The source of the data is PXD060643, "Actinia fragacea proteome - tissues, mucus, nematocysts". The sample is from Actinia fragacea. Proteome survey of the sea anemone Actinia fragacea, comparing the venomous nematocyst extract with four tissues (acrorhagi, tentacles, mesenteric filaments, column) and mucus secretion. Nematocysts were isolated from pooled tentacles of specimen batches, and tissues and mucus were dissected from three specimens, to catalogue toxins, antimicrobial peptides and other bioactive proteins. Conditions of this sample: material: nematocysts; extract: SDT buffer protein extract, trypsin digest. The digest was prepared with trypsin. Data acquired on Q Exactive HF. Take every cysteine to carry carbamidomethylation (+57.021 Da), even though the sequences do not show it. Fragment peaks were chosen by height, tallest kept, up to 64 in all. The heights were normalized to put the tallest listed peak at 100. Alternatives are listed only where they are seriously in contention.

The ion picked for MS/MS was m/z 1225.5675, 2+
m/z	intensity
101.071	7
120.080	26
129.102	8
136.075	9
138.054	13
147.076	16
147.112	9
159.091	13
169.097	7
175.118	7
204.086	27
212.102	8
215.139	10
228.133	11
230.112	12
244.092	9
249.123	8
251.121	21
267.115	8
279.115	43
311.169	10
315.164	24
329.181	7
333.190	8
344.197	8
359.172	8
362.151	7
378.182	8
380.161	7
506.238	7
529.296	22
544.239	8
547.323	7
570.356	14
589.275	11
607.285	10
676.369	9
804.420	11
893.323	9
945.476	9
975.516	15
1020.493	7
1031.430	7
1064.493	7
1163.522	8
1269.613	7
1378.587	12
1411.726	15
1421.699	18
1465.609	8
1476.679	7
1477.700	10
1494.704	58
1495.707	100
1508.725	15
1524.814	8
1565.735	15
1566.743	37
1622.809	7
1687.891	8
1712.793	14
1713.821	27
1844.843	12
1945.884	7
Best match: FMVQTMFAPETFTDQE(me)SLWK
Probability correct: 40%
Observed mass: 2449.120 Da
Fragment ions: imm Q (101.07), imm F (120.08), y1-18 (129.10), y1 (147.11), imm W (159.09), a2 (251.12), b2 (279.12), int VQT-18 (311.17), int VQT (329.18), y2 (333.19), int MVQ (359.17), int TMF-18 (362.15), b3 (378.18), int TMF (380.16), b4 (506.24), b5-18 (589.28), b5 (607.29), y5 (676.37), y6 (804.42), y8 (1020.49), y12-18 (1476.68), y12 (1494.70), y12+i (1495.71), y13 (1565.74), y14 (1712.79)